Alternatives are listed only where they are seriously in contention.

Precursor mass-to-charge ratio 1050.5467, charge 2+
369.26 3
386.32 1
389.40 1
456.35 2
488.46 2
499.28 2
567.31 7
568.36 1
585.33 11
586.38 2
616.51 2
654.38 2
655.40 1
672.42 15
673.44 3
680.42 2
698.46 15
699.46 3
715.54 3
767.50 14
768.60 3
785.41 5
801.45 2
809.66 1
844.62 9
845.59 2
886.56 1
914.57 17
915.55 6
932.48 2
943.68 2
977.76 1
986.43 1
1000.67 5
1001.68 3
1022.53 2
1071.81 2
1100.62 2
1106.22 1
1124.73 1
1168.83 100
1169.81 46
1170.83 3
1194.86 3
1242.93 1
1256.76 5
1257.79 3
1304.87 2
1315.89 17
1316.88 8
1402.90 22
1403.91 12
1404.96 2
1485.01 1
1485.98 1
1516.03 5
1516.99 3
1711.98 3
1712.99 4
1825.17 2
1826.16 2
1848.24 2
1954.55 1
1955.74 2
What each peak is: 369.26 (b3); 389.40 (y3); 456.35 (b4); 488.46 (y4); 567.31 (b5-18); 585.33 (b5); 586.38 (b5 iso1); 616.51 (y5); 680.42 (b6-18); 698.46 (b6); 699.46 (b6 iso1); 715.54 (y6); 767.50 (b7-18); 785.41 (b7); 844.62 (y7); 845.59 (y7 iso1); 914.57 (b8-18); 932.48 (b8); 943.68 (y8); 1000.67 (y9); 1100.62 (b10); 1168.83 (y11); 1169.81 (y11 iso1); 1256.76 (b12); 1257.79 (b12 iso1); 1315.89 (y12); 1316.88 (y12 iso1); 1402.90 (y13); 1403.91 (y13 iso1); 1516.03 (y14); 1516.99 (y14 iso1); 1711.98 (b16); 1712.99 (b16 iso1)
Ranked matches: {"(+26)-VQDSEISFPAGVEVQVLEK": "85%"}
Monoisotopic mass: 2099.0787 Da | Precursor error: +0.1 ppm | Intensity explained: 82% | Protein's organism: Homo sapiens

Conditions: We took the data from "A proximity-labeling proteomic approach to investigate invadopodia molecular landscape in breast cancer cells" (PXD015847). The sample under study is from Homo sapiens. BioID proximity biotinylation was used to map the in-cell neighbours of the invadopodia protein Tks5 in MDA-MB-231 breast cancer cells seeded on gelatin. Biotinylated proteins captured from cells expressing full-length Tks5-BirA*, PX-domain-deleted Tks5-BirA* (short form, not localized to invadopodia) or BirA* alone were compared by label-free quantification, with biological duplicates each injected three times. Proteins were proteolysed with trypsin. Instrument: LTQ Orbitrap Velos. Fragments were measured at unit resolution, so match them within 0.5 m/z.